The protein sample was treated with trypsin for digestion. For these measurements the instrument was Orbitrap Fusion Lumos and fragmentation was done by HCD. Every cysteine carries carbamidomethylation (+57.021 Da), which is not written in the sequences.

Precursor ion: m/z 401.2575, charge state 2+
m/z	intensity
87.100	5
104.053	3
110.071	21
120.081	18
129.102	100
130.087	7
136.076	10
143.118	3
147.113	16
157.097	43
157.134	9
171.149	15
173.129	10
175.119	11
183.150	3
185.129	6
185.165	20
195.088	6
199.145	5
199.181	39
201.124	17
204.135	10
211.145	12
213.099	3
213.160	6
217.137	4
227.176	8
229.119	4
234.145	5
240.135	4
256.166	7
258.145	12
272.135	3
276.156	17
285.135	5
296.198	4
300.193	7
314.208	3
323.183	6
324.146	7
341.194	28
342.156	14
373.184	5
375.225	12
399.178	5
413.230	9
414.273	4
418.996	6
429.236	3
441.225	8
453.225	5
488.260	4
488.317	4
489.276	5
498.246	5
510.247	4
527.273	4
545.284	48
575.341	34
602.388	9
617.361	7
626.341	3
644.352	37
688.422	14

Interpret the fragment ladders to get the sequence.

Precursor: m/z 401.2575; charge: 2+; neutral mass: 800.500 Da.

y series, reading in from the C-terminus, initial value water plus a proton (19.018):
y1 147.113: +128.095 = K
y2 276.156: +129.043 = E
y3 375.225: +99.069 = V
y5 575.341: +200.116 = possibly L/I + S, or T + V
y6 688.422: +113.081 = L/I
Remainder from the last y ion to MH+: 113.09 = L/I

The b-ion series, read from the N-terminus, with a start of 1.007 (one proton):
b2 227.176: +226.169 = maybe L/I + L/I
b3 314.208: +87.032 = S

Across the two ladders, b 314.208 to the complement of y 375.225: 113.08 = L/I

With a calculated mass of 800.501 Da, IISLVEK is the matched peptide. These steps cannot tell L from I.

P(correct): 0.99
Ions assigned: {"y1-H2O": 129.102, "a2": 199.181, "y5": 575.341, "y2": 276.156, "y1": 147.113, "y6": 688.422, "y3": 375.225, "y2-H2O": 258.145, "b2": 227.176, "SLV internal": 300.193, "y1-NH3": 130.087, "b3-H2O": 296.198, "SLVE internal": 429.236, "b3": 314.208}